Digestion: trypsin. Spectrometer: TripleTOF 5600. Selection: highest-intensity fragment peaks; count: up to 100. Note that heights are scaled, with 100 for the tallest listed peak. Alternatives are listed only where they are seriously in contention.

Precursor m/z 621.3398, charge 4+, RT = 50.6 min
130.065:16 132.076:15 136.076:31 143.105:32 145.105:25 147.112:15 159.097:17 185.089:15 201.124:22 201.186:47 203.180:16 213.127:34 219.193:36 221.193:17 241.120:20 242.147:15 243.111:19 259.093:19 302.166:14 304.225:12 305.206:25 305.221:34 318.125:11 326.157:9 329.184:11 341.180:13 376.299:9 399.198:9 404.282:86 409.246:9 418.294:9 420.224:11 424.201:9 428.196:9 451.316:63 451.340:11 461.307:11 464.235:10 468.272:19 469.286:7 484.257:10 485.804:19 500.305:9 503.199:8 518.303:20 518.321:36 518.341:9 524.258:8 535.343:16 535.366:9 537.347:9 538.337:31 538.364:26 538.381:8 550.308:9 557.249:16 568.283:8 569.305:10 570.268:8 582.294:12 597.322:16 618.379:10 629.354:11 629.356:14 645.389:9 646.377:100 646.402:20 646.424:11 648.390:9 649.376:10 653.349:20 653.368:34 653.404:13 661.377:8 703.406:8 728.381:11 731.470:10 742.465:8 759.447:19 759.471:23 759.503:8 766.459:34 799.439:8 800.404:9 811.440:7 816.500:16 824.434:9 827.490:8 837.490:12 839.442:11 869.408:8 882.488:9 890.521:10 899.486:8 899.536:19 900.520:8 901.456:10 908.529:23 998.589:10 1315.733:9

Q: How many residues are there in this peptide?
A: The peptide is 18 residues long.

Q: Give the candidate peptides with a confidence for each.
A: (itraq8)-VNQIGTVTESIQAALDSK(itraq8)
How sure: 99%
Competing matches: nothing close

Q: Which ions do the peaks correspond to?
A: b1 404.28, y1 451.32, b2-H2O 500.31, b2 518.32, a3 618.38, b3-NH3 629.36, b3 646.38, y3 653.37, a4 731.47, b4 759.47, y4 766.46, b5 816.50, y5 837.49, y6-H2O 890.52, b6-H2O 899.54, b6-NH3 900.52, y6 908.53, b7-H2O 998.59, b10-H2O 1315.73